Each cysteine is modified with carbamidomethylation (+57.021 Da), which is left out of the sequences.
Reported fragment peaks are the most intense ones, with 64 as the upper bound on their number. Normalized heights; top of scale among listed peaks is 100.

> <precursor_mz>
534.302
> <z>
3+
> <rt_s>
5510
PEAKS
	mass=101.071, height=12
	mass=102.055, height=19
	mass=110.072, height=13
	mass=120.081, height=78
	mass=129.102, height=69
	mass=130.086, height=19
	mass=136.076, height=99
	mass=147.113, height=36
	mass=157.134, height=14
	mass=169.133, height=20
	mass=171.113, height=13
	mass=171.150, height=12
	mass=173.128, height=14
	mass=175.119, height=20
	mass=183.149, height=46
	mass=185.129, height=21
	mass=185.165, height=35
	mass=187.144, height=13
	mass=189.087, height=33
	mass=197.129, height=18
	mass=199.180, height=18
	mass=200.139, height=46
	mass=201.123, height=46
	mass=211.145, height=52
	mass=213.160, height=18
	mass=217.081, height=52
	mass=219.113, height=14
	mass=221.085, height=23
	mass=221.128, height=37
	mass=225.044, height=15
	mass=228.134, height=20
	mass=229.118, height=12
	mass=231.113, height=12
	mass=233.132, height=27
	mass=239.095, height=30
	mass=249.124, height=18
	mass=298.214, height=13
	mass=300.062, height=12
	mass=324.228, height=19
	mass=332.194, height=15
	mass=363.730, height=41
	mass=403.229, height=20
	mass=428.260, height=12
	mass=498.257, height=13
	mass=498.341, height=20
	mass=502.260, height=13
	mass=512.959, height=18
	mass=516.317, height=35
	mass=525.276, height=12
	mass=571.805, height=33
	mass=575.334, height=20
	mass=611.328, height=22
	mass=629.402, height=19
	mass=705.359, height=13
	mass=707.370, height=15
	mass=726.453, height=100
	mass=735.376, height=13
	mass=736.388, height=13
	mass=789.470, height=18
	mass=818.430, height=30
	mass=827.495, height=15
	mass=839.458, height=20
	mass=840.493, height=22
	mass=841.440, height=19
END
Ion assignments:
y1+ +K: 147.11
y3+ +NA: 332.19
y4+ +A: 403.23
y5+ +L: 516.32
y6+ +L: 629.40
y7+ +P: 726.45
y7++: 363.73
y8+ +T: 827.50
b2+ +SE: 217.08
b5+ +APL: 498.26
b6+ +I: 611.33
y1-H2O+: 129.10
y1-NH3+: 130.09
y2-H2O+: 200.14
y2-NH3+: 201.12
a2+: 189.09
int. LLA: 298.21
int. PLI: 324.23
imm E: 102.06
imm Y: 136.08
Possible sequences:
  SEAPLIYTPLLANAK - 99%
Bond coverage: 10 of 14; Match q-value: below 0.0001; Precursor neutral mass: 1599.884 Da; Residues whose order the peaks leave open: S1-E2, A3-L5, N13-A14

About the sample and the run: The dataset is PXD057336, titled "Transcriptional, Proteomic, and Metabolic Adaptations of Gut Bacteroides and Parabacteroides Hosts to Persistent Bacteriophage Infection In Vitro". The digesting enzyme was trypsin. Note that the data were acquired on Orbitrap Exploris 480 with HCD fragmentation.